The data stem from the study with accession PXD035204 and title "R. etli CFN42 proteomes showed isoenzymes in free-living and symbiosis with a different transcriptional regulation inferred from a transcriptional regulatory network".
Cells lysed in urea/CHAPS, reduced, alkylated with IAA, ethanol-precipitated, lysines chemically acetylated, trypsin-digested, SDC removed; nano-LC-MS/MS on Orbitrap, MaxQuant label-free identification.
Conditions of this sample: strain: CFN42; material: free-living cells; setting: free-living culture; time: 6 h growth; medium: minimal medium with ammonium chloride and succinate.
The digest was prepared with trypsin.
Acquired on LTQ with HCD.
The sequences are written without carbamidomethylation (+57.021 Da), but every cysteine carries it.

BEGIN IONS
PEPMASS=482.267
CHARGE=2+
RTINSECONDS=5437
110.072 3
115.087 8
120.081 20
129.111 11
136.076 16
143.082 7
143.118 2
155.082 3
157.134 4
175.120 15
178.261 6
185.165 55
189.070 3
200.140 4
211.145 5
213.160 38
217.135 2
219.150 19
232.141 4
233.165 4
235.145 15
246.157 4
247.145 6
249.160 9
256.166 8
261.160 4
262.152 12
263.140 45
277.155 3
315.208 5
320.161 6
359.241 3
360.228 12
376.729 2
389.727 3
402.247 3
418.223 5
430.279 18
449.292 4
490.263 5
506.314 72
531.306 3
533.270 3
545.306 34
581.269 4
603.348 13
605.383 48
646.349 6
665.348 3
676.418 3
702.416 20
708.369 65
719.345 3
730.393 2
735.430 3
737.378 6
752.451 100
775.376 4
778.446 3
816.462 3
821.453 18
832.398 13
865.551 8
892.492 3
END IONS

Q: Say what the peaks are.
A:
175.120 y1+
246.157 y2+
359.241 y3+
430.279 y4+
545.306 y5+
708.369 y6+
821.453 y7+
892.492 y8+
143.082 b2+
256.166 b3+
115.087 a2+
136.076 imm Y

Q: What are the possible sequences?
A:
- AAIYDALAR (confidence 0.99)